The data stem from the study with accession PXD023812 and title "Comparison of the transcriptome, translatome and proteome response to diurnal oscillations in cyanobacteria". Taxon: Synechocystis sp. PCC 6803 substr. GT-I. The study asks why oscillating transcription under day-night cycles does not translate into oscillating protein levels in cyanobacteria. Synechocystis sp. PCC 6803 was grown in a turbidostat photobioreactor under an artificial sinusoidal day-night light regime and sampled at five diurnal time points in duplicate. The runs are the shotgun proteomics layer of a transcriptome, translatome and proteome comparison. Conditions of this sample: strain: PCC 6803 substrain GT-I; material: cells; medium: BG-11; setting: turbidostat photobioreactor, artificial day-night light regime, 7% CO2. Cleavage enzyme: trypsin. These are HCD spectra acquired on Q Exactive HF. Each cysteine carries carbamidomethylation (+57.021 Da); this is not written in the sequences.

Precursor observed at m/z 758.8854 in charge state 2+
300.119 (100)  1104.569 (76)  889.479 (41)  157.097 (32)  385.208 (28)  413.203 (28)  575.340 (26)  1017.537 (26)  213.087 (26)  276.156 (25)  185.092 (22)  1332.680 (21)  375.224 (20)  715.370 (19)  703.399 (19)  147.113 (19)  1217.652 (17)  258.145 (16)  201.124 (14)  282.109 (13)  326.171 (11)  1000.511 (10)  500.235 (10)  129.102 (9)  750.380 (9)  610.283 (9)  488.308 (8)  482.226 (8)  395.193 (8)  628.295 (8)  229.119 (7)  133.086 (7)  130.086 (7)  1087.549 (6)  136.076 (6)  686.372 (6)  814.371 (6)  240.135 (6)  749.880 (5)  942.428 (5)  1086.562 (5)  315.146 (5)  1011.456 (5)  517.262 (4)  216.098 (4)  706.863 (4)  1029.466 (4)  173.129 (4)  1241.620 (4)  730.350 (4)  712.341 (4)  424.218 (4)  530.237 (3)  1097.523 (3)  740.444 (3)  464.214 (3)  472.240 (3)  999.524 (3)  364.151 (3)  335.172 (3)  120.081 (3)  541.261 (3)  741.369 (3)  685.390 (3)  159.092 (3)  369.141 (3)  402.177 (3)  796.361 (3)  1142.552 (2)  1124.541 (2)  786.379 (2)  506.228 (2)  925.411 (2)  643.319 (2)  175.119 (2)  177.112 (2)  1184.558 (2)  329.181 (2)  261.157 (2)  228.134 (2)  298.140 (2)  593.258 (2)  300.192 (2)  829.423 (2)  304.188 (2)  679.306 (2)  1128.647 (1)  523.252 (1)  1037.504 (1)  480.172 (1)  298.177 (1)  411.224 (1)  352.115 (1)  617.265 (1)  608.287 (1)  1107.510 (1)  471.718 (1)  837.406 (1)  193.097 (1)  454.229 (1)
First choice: SPDLSQWQSLVEK, 0.99
Elemental formula: C67H105N17O23 | Monoisotopic mass: 1515.7569 Da | Bonds covered: 12 of 12 | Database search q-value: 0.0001 | Taxon: Synechocystis sp. | Observed mass: 1515.756 Da | Order not shown by the fragments: none
What each peak is: 147.113 [y1+], 276.156 [y2+], 375.224 [y3+], 488.308 [y4+], 575.340 [y5+], 703.399 [y6+], 889.479 [y7+], 1017.537 [y8+], 1104.569 [y9+], 1217.652 [y10+], 1332.680 [y11+], 715.370 [y12++], 185.092 [b2+], 300.119 [b3+], 413.203 [b4+], 500.235 [b5+], 628.295 [b6+], 814.371 [b7+], 942.428 [b8+], 1029.466 [b9+], 1142.552 [b10+], 1241.620 [b11+], 129.102 [y1-H2O+], 130.086 [y1-NH3+], 258.145 [y2-H2O+], 685.390 [y6-H2O+], 686.372 [y6-NH3+], 999.524 [y8-H2O+], 1000.511 [y8-NH3+], 1086.562 [y9-H2O+], 1087.549 [y9-NH3+], 706.863 [y12-NH3++], 282.109 [b3-H2O+], 395.193 [b4-H2O+], 482.226 [b5-H2O+], 610.283 [b6-H2O+], 796.361 [b7-H2O+], 925.411 [b8-NH3+], 1011.456 [b9-H2O+], 1124.541 [b10-H2O+], 157.097 [a2+], 385.208 [a4+], 472.240 [a5+], 786.379 [a7+], 749.880 [precursor-H2O++], 750.380 [precursor-NH3++], 173.129 [int LS-CO], 201.124 [int LS], 213.087 [int PD], 216.098 [int SQ], 229.119 [int DL], 300.192 [int SLV], 315.146 [int QW], 326.171 [int PDL], 329.181 [int LSQ], 402.177 [int SQW], 530.237 [int SQWQ], 541.261 [int PDLSQ], 159.092 [Imm-W]